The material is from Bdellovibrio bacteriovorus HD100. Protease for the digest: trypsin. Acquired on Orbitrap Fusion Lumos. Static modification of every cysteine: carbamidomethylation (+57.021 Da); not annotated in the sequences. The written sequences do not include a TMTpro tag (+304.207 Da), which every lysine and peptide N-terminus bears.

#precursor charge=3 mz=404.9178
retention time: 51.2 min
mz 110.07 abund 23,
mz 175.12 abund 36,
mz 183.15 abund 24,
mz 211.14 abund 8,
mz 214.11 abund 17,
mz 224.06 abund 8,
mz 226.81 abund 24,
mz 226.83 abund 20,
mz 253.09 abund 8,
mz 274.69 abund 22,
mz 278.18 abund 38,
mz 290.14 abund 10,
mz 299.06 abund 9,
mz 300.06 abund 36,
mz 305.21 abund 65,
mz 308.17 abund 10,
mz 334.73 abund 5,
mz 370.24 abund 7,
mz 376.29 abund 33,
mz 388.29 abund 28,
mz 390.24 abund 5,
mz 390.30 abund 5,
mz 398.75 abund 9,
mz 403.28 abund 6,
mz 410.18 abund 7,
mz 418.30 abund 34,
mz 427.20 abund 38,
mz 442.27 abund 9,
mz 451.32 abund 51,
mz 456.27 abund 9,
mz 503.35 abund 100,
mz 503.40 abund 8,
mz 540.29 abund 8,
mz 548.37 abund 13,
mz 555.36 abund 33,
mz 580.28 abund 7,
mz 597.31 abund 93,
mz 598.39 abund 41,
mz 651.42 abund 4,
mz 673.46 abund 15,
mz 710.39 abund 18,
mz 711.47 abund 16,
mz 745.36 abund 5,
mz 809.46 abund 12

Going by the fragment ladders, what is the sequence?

Precursor m/z 404.9178 at 3+ works out to 1211.732 Da neutral mass.

The y series is read from the C-terminus and starts from water plus a proton (19.018):
y1 175.12: +156.10 = R
y2 290.14: +115.02 = D
y3 427.20: +137.06 = H
y4 540.29: +113.09 = L/I
y5 597.31: +57.02 = G
y6 710.39: +113.08 = L/I
y7 809.46: +99.07 = V
How far from the last y ion to MH+? 403.28 = V with the terminal +304.21

We read the b series from the N-terminus, starting from a proton (1.007):
b2 503.35: +502.34 = tentatively V + V, after taking off the terminal +304.21
b4 673.46: +170.11 = a gap, perhaps A + V, or G + L/I

Spectrum assigned to VVIGLHDR (calc. 1211.731 Da). The mass differences alone cannot distinguish L from I.

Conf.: 99%
Ions assigned:
- 110.07: immonium H
- 175.12: y(1)
- 214.11: y(3)^2+
- 253.09: int HD
- 290.14: y(2)
- 305.21: intact tag
- 308.17: int GLH
- 376.29: a(1)
- 410.18: y(3)-NH3
- 427.20: y(3)
- 503.35: b(2)
- 540.29: y(4)
- 580.28: y(5)-NH3
- 597.31: y(5)
- 673.46: b(4)
- 710.39: y(6)
- 809.46: y(7)